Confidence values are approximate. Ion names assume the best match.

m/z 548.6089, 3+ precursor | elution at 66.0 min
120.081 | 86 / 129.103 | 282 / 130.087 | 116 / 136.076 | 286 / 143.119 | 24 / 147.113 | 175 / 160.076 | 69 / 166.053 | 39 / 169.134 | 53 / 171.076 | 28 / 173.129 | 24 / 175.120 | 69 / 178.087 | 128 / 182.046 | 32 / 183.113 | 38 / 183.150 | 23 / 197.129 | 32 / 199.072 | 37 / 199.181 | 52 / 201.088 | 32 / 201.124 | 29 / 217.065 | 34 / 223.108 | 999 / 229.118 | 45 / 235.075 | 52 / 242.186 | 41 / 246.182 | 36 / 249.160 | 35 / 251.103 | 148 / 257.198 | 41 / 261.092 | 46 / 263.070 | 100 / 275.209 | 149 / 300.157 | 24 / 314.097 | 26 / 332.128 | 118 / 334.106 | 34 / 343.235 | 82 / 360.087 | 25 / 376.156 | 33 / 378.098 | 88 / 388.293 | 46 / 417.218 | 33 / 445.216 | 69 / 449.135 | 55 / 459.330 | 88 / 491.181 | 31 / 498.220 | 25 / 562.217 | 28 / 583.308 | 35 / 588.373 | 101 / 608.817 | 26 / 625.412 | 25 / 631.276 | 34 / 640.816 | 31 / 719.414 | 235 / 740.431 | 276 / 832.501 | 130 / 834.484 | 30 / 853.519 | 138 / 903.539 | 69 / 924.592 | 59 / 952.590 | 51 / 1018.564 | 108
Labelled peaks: y_1 +K = 147.113 | y_2 +K = 275.209 | y_3 +I = 388.293 | y_4 +A = 459.330 | y_5 +E = 588.373 | y_6 +M = 719.414 | y_7 +I = 832.501 | y_8 +A = 903.539 | y_9 +D = 1018.564 | y_10(2+) +M[Oxidation] = 583.308 | y_11(2+) +N[Deamidated] = 640.816 | b_2 +SY = 251.103 | y_1-H2O = 129.103 | y_1-NH3 = 130.087 | y_2-H2O = 257.198 | y_11-CH4SO(2+) = 608.817 | a_2 = 223.108 | internal EA = 201.088 | internal LN[Deamidated]-CO = 201.124 | internal LN[Deamidated] = 229.118 | internal N[Deamidated]M[Oxidation]-CO = 235.075 | internal IK = 242.186 | internal ME = 261.092 | internal N[Deamidated]M[Oxidation] = 263.070 | internal DAI = 300.157 | internal MEA = 332.128 | internal M[Oxidation]DA = 334.106 | internal LN[Deamidated]M[Oxidation] = 376.156 | internal N[Deamidated]M[Oxidation]D = 378.098 | internal AIME = 445.216 | internal N[Deamidated]M[Oxidation]DA = 449.135 | internal LN[Deamidated]M[Oxidation]D = 491.181 | immonium Y = 136.076
ID: SYLN[Deamidated]M[Oxidation]DAIMEAIKK, 95%
Modified residues: deamidation on N4 and oxidation on M5
Calculated mass: 1642.7946 Da
Error: +6.2 ppm
Taxon: Homo sapiens
Stretches of unproven order: S1-Y2

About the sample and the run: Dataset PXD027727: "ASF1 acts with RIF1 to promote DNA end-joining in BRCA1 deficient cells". The sample derives from Homo sapiens. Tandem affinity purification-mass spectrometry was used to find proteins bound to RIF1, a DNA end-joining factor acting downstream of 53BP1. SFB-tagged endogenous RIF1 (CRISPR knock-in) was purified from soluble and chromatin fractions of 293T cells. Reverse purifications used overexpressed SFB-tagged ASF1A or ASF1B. The sample: strain: HEK293T; material: cells; genotype: SFB tag knock-in at endogenous RIF1 N-terminus; treatment: bait: SFB-RIF1; extract: soluble fraction, tandem affinity purification. Enzyme used for proteolysis: trypsin. The measurements used Q Exactive HF as the mass spectrometer and HCD for fragmentation.